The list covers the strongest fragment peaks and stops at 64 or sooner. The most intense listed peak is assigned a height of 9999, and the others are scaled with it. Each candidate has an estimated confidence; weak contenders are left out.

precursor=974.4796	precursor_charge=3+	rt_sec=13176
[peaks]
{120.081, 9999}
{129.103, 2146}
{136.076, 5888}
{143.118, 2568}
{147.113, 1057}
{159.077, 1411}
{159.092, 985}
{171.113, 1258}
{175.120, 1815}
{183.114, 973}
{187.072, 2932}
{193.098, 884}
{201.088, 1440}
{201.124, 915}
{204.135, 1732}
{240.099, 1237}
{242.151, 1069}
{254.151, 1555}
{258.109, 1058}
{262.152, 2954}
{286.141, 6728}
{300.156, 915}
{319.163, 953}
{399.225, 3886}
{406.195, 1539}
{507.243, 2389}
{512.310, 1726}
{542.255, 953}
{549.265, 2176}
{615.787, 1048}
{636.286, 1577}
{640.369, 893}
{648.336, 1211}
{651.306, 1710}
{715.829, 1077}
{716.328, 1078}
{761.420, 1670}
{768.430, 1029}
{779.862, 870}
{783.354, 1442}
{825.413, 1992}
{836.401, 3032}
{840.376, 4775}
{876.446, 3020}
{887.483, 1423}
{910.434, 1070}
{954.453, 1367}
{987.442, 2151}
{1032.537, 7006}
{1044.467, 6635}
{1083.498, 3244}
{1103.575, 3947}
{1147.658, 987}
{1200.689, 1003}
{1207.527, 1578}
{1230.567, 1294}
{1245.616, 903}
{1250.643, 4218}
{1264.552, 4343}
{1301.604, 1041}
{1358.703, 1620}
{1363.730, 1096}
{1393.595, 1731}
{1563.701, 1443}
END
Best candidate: (cam)-LPESNNIEEFAEQLFAGVDLVTADSR
P(correct): 0.40
Competing matches: LPE(cam)SNNIEEFAEQLFAGVDLVTADSR, 0.05
Too few site-determining ions to place the modification firmly.
Observed mass: 2920.417 Da
Assignments (top candidate): 120.081 [imm F] | 143.118 [a1] | 171.113 [b1] | 175.120 [y1] | 262.152 [y2] | 549.265 [y5] | 648.336 [y6] | 761.420 [y7] | 825.413 [b7] | 876.446 [y8] | 954.453 [b8] | 1032.537 [y10] | 1083.498 [b9] | 1103.575 [y11] | 1230.567 [b10] | 1250.643 [y12] | 1301.604 [b11] | 1363.730 [y13]

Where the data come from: Biological source: Bombyx mori. Peptides were generated by digestion with trypsin. Measured on Q Exactive HF (HCD).